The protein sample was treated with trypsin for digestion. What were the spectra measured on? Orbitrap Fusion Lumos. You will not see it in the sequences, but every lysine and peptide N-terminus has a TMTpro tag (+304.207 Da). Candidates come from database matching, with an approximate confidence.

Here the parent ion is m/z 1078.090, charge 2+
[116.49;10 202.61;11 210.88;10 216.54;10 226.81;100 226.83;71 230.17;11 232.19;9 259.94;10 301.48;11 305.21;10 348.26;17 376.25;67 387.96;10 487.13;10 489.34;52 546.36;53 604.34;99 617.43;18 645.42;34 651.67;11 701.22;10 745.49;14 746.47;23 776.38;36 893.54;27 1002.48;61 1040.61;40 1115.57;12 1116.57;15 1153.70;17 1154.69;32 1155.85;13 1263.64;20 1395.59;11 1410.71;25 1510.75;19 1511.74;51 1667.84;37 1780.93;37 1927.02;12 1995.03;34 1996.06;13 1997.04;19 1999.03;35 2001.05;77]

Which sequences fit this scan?
ALGVTFFLPEGDAISASR
How sure: 0.99
Close rivals: none close

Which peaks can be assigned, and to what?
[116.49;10 [unknown] 202.61;11 [unknown] 210.88;10 [unknown] 216.54;10 [unknown] 226.81;100 [unknown] 226.83;71 [unknown] 230.17;11 [unknown] 232.19;9 [unknown] 259.94;10 [unknown] 301.48;11 [unknown] 305.21;10 [tag ion] 348.26;17 [a1] 376.25;67 [b1] 387.96;10 [unknown] 487.13;10 [unknown] 489.34;52 [b2] 546.36;53 [b3] 604.34;99 [y6] 617.43;18 [a4] 645.42;34 [b4] 651.67;11 [unknown] 701.22;10 [unknown] 745.49;14 [unknown] 746.47;23 [b5] 776.38;36 [y8] 893.54;27 [b6] 1002.48;61 [y10] 1040.61;40 [b7] 1115.57;12 [y11] 1116.57;15 [y11 iso1] 1153.70;17 [b8] 1154.69;32 [unknown] 1155.85;13 [unknown] 1263.64;20 [unknown] 1395.59;11 [unknown] 1410.71;25 [unknown] 1510.75;19 [y14] 1511.74;51 [unknown] 1667.84;37 [unknown] 1780.93;37 [unknown] 1927.02;12 [unknown] 1995.03;34 [unknown] 1996.06;13 [unknown] 1997.04;19 [unknown] 1999.03;35 [unknown] 2001.05;77 [unknown]]

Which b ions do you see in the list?
b1, b2, b3, b4, b5, b6, b7 and b8.